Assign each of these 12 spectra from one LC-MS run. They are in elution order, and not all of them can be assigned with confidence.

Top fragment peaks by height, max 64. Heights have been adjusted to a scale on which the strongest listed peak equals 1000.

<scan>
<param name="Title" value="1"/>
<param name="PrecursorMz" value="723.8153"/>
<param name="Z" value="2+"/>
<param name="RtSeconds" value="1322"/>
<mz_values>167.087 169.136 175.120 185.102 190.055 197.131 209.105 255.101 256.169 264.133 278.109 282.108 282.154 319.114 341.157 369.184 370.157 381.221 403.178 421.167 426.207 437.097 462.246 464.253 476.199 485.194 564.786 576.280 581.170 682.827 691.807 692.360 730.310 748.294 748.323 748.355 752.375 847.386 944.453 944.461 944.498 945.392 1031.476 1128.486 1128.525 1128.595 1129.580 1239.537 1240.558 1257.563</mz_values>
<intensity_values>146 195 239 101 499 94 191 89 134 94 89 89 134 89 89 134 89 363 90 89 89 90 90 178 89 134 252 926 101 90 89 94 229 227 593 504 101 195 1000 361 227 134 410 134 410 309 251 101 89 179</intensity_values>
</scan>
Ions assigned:
internal-PV-CO 169.14
y1 175.12
b1 190.06
internal-PV 197.13
b2-CH4SO 255.10
internal-PVGD 369.18
internal-PSPV 381.22
internal-PVGDG 426.21
y4 462.25
y12^2 564.79
y6 576.28
parent-CH4SO^2 691.81
y8-H2O 730.31
y8 748.32
y9 847.39
y10 944.45
y11 1031.48
y12 1128.53
y13-H2O 1239.54
y13-NH3 1240.56
y13 1257.56
Peptide candidates:
1) [+42.0106]-M[+15.9949]EPSPVGDGGSAER (99%)
Mods: acetylation on the N-terminus and oxidation on M1
Theoretical neutral mass: 1445.6093 Da
Precursor error: +4.7 ppm
Neutral mass: 1445.616 Da

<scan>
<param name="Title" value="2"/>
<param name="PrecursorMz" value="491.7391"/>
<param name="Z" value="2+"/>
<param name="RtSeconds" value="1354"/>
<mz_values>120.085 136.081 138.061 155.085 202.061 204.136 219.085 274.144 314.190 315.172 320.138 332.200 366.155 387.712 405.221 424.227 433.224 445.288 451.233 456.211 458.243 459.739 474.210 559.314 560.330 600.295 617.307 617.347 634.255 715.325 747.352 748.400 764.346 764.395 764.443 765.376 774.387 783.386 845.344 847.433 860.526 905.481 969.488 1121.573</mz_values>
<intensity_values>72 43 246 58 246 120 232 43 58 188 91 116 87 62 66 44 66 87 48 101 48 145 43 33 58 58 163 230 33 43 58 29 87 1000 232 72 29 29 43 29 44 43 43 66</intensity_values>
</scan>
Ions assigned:
F immonium 120.09
b2-CH4SO 155.09
y2 204.14
b2 219.09
y3-H2O 314.19
y3-NH3 315.17
y3 332.20
b3 366.16
y8-CH4SO^2 424.23
y4 445.29
y8^2 456.21
parent-CH4SO^2 459.74
b5-CH4SO 474.21
y5 560.33
y6-NH3 600.30
y6 617.31
y7-NH3 747.35
y7 764.40
y8-CH4SO 847.43
Peptide candidates:
1) AM[+15.9949]FGDIQGK (99%)
Mods: oxidation on M2
Theoretical neutral mass: 981.4590 Da
Precursor error: +4.8 ppm
Neutral mass: 981.464 Da

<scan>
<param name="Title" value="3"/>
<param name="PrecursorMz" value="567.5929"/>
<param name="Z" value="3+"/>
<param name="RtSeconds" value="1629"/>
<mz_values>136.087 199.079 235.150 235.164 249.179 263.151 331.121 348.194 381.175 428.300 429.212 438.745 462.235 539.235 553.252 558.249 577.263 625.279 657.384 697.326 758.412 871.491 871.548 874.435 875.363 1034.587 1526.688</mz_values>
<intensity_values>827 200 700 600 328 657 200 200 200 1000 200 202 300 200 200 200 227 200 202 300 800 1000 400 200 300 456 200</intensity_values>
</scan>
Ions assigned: no assignments
Peptide candidates: unidentified
Neutral mass: 1699.757 Da

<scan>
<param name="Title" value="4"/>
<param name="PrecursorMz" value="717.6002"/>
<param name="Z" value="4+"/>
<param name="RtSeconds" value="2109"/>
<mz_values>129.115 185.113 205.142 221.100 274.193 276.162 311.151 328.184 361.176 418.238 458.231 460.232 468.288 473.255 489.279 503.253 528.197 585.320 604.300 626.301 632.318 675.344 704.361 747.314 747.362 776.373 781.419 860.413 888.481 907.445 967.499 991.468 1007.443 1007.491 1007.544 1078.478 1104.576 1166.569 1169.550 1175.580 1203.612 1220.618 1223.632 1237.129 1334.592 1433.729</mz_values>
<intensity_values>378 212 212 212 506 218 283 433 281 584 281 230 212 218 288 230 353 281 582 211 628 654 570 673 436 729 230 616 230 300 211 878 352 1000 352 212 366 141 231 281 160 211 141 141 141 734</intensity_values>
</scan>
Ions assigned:
y2 276.16
y4 418.24
y5 489.28
y6 604.30
b19^3 626.30
y7 675.34
b8-NH3 747.31
y8 776.37
y10 991.47
b10 1007.44
b11 1078.48
y11 1104.58
b14 1334.59
Peptide candidates:
1) AGQGYESAKDAAGKAQETLSQTADAAAEK (90%)
Mods: none
Theoretical neutral mass: 2866.3581 Da
Precursor error: +4.7 ppm
Neutral mass: 2866.372 Da

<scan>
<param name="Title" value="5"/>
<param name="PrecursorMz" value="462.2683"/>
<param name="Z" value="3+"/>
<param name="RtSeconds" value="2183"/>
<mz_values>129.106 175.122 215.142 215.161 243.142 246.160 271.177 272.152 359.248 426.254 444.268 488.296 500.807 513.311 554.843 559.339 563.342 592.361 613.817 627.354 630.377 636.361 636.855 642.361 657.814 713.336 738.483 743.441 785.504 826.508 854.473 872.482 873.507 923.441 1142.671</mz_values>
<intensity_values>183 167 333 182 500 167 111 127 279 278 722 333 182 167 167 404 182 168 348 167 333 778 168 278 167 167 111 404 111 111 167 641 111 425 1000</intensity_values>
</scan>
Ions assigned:
y1 175.12
a2 215.14
b2 243.14
y2 246.16
internal-AAK 271.18
y3 359.25
y4 488.30
y9^2 500.81
b5 513.31
y5 559.34
y11-NH3^2 563.34
y12-H2O^2 627.35
y6 630.38
y12^2 636.36
y12^2 M+1 636.86
b6 642.36
y7 743.44
b8 826.51
y8-H2O 854.47
y8 872.48
y11 1142.67
Peptide candidates:
1) IEAAKEIAAELAR (99%)
Mods: none
Theoretical neutral mass: 1383.7722 Da
Precursor error: +7.9 ppm
Neutral mass: 1383.783 Da

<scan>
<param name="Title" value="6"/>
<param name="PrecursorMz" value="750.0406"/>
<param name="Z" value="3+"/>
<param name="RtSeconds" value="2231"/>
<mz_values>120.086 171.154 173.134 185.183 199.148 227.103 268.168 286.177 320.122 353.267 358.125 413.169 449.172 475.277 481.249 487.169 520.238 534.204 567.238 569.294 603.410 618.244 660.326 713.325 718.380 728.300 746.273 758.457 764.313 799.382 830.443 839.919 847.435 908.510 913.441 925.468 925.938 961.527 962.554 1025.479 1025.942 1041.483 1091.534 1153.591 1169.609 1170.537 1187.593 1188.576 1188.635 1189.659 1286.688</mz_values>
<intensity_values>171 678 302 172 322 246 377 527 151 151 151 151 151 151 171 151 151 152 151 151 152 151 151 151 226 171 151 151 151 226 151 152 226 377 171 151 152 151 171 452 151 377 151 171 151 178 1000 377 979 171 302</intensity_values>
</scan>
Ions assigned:
a2 171.15
b2 199.15
internal-PE 227.10
b3-H2O 268.17
b3 286.18
internal-DGF 320.12
internal-DGFE 449.17
y4 475.28
y8^2 481.25
b7 718.38
y7-NH3 830.44
b8 847.44
y8 961.53
y18^2 1025.48
y10-H2O 1169.61
y10-NH3 1170.54
y10 1187.59
y11 1286.69
Peptide candidates:
1) VVSIDGFEDVPENDEKSLQK (90%)
Mods: none
Theoretical neutral mass: 2247.0907 Da
Precursor error: +4.1 ppm
Neutral mass: 2247.100 Da

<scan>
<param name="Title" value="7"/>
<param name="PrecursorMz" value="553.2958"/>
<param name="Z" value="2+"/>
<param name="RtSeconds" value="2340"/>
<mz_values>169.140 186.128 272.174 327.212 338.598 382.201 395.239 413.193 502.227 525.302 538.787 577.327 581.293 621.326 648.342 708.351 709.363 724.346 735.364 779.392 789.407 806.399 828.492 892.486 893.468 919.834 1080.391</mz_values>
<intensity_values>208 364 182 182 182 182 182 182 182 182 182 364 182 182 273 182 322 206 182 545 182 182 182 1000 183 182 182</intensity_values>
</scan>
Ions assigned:
a2 186.13
y2 272.17
b3 327.21
y5 577.33
y6 708.35
y7 779.39
y8 892.49
Peptide candidates:
1) NVLAMSFAPR (99%)
Mods: none
Theoretical neutral mass: 1104.5750 Da
Precursor error: +1.9 ppm
Neutral mass: 1104.577 Da

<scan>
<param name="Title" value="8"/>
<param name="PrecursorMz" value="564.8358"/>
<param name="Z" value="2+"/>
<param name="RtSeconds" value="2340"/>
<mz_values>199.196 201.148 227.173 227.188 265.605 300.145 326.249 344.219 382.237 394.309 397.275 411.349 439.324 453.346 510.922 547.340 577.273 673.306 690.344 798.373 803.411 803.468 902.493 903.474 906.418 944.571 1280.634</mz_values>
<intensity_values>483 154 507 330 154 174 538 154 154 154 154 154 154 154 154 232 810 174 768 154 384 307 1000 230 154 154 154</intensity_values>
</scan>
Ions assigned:
b2 227.17
b3 326.25
b4 439.32
y5 577.27
y6-NH3 673.31
y6 690.34
y7 803.41
y8 902.49
Peptide candidates:
1) ILVLLGESER (85%)
Mods: none
Theoretical neutral mass: 1127.6550 Da
Precursor error: +1.8 ppm
Neutral mass: 1127.657 Da

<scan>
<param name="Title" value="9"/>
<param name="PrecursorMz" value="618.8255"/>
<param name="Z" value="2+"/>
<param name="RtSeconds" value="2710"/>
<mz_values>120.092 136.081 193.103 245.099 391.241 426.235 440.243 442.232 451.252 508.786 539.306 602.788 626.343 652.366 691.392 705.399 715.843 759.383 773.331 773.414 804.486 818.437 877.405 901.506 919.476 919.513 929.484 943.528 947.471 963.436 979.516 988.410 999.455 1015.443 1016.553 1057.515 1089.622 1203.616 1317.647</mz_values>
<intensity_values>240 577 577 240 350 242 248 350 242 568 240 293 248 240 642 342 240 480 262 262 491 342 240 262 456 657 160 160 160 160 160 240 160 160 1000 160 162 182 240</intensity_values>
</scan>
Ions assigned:
a2 193.10
y9-H2O^2 451.25
y10^2 508.79
y7 691.39
y8 804.49
y9-H2O 901.51
y9 919.51
y10 1016.55
Peptide candidates:
1) GYPDIGALAFGR (90%)
Mods: none
Theoretical neutral mass: 1235.6299 Da
Precursor error: +5.3 ppm
Neutral mass: 1235.636 Da

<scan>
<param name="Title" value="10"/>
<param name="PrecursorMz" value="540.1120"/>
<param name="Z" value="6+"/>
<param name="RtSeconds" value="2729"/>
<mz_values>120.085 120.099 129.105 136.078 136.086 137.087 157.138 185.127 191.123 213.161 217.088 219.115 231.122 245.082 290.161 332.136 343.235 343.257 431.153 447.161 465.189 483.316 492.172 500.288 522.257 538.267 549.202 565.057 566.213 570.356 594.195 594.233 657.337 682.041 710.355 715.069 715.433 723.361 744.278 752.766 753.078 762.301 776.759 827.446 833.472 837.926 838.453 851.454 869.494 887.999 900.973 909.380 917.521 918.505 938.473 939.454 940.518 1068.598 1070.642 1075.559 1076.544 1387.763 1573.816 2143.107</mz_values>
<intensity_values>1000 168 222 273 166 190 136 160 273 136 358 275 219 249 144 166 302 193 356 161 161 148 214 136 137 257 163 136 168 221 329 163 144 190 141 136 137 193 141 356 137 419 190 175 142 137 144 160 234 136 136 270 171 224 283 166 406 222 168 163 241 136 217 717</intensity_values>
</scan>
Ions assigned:
F immonium 120.09
y1-H2O 129.11
Y immonium 136.08
a2 217.09
b2 245.08
y3 343.24
b4 431.15
internal-LVNR 483.32
internal-PAFAL 500.29
y10^2 538.27
a5 566.21
b5 594.20
y19^3 682.04
y20^3 715.07
y7 723.36
b7-H2O 744.28
y21^3 752.77
b7 762.30
y16^2 837.93
b23^3 838.45
y8 851.45
b8 909.38
y9 938.47
y10 1075.56
y13 1387.76
y15 1573.82
y20 2143.11
Peptide candidates:
1) DEEGYPAFALVNRVTGEAIKHSQGEGHPVK (98%)
Mods: none
Theoretical neutral mass: 3234.6058 Da
Precursor error: +7.0 ppm
Neutral mass: 3234.628 Da

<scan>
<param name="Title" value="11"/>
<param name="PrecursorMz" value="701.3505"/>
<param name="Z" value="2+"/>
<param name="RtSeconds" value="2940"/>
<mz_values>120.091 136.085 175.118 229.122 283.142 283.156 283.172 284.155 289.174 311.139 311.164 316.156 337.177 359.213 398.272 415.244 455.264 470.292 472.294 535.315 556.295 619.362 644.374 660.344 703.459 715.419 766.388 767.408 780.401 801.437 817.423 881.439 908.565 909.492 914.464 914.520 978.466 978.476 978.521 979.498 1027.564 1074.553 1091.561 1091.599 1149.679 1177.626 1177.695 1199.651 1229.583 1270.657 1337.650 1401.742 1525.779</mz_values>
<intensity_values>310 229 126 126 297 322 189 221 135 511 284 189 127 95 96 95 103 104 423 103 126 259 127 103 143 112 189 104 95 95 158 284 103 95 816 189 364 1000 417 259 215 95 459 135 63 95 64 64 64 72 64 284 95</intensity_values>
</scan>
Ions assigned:
y1 175.12
a2 283.14
b2 311.14
y4-NH3 455.26
y4 472.29
y5 619.36
y6 766.39
y7-CH4SO 817.42
y7 881.44
y8 978.48
y9-CH4SO 1027.56
y9-NH3 1074.55
y9 1091.56
Peptide candidates:
1) FYLPDM[+15.9949]FPSLR (99%)
Mods: oxidation on M6
Theoretical neutral mass: 1400.6799 Da
Precursor error: +4.7 ppm
Neutral mass: 1400.686 Da

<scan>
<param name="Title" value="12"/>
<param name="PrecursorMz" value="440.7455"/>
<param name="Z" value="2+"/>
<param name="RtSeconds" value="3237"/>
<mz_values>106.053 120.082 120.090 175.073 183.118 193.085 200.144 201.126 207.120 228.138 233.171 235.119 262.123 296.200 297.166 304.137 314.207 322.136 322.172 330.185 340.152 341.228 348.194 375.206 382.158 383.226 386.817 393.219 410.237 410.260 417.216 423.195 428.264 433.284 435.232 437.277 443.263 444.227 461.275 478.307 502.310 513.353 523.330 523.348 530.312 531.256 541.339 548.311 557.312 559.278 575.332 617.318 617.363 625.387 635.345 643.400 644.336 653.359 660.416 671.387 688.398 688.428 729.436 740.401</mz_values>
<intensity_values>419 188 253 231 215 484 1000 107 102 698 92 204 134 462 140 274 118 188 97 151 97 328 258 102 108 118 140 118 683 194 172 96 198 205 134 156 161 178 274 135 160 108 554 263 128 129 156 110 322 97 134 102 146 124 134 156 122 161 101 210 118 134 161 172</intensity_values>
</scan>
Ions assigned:
y1 106.05
F immonium 120.08
y2-H2O 175.07
internal-LS-H2O 183.12
y2 193.09
a2 200.14
internal-LS 201.13
b2 228.14
internal-ILS-H2O 296.20
internal-ILS 314.21
y3-H2O 322.14
internal-SIF-H2O 330.19
y3 340.15
b3 341.23
internal-SIF 348.19
b4-H2O 410.24
b4 428.26
y4-H2O 435.23
a5 513.35
b5-H2O 523.33
b5 541.34
y6-H2O 635.35
y6 653.36
a6 660.42
b6-NH3 671.39
b6 688.40
Peptide candidates:
1) NILSIFSS (90%)
Mods: none
Theoretical neutral mass: 879.4702 Da
Precursor error: +7.1 ppm
Neutral mass: 879.476 Da

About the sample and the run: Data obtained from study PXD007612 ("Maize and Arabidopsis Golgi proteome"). Species listed for the study: Arabidopsis thaliana and Zea mays. The study compares the proteomes of ER and Golgi membranes isolated by flotation centrifugation from etiolated maize coleoptiles and young Arabidopsis leaves, focusing on cell wall synthesis enzymes. Maize Golgi membranes were further separated by free-flow electrophoresis into fractions to examine how the proteins are distributed across them. Digestion enzyme: trypsin. Spectra were acquired on TripleTOF 5600.